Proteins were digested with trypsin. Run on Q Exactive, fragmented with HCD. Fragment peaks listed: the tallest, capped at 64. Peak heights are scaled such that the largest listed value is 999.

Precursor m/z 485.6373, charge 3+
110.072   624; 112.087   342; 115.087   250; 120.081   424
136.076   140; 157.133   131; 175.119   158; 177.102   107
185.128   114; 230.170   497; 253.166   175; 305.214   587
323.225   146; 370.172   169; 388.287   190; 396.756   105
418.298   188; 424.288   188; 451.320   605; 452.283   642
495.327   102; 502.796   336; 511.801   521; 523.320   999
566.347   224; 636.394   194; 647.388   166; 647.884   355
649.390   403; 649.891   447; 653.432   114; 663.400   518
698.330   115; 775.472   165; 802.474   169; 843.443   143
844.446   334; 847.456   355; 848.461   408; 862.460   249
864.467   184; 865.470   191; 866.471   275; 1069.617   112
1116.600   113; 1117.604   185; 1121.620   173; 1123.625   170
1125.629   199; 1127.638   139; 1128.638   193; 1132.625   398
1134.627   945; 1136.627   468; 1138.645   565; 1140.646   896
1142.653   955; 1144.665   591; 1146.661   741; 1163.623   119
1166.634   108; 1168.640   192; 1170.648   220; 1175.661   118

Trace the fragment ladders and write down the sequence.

The neutral mass is 1453.890 Da for the 3+ precursor at m/z 485.6373.

y ions read from the C-terminal end; the starting point is water plus a proton (19.018):
y1 451.320: +432.302 = K(+304.21)
y2 566.347: +115.027 = D
y3 663.400: +97.053 = P
Remainder from the last y ion to MH+: 791.50 = a gap, left open

The b series goes from the N-terminus, and its starting value is a proton (1.007):
b1 452.283: +451.276 = F with the terminal +304.21
b2 523.320: +71.037 = A

b 523.320 plus y 663.400 differs from the neutral mass plus two protons by 269.18 = a mass that would fit L/I + R

The steps fix (tmtpro)-FA[269.18]PDK(tmtpro), where a mass stands for residues that they leave open.

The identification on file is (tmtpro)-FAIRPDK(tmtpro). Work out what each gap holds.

- IR: calculated 269.185, observed 269.18
Calculated mass 1453.890 Da; observed 1453.890 Da.

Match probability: 0.99
Ions assigned:
112.087	immonium R-NH3
120.081	immonium F
305.214	tag ion
396.756	b(4)++
424.288	a(1)+
451.320	y(1)+
452.283	b(1)+
495.327	a(2)+
502.796	b(6)++
523.320	b(2)+
566.347	y(2)+
663.400	y(3)+
775.472	b(4)-NH3+
802.474	y(4)-NH3+